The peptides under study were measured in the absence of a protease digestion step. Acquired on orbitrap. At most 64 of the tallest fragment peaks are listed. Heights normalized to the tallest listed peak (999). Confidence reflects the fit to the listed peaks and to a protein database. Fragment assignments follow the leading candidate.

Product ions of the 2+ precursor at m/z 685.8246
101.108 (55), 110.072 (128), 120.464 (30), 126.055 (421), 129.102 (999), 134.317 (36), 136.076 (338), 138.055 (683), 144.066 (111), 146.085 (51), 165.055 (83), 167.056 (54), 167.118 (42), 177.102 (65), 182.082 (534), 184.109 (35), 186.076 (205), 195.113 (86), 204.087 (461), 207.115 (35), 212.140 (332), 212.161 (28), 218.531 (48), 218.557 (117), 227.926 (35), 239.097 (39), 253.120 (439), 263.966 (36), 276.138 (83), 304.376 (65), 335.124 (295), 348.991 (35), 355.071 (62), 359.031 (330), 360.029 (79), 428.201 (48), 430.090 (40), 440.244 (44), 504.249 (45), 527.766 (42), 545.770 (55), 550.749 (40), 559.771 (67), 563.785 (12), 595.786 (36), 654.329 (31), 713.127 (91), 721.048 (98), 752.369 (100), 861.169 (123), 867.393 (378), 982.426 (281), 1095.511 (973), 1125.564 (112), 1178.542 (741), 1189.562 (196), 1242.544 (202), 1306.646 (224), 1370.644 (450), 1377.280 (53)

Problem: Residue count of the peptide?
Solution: Number of residues: 12.

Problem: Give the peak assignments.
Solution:
101.108  a1
136.076  immonium Y
182.082  y1
212.140  b2-CH4SO
253.120  y2
276.138  b2
504.249  b4
559.771  b10(2+)
752.369  y7
867.393  y8
982.426  y9
1095.511  y10
1125.564  b11-CH4SO
1178.542  y11-CH4SO
1189.562  b11
1242.544  y11
1370.644  parent

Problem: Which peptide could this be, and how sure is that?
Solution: KM(ox)LDDRGNTAAY [0.99]

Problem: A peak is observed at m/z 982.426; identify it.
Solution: The ion y9 accounts for m/z 982.426: the last 9 residues (DDRGNTAAY), charge 1+.

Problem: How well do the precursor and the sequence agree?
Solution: With a calculated m/z of 685.8221, the error comes to +3.7 ppm.

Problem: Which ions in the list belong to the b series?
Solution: b2, b4, b10 and b11.

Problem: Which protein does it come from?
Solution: Arginine--tRNA ligase, cytoplasmic (RARS1, P54136), residues 522 to 533.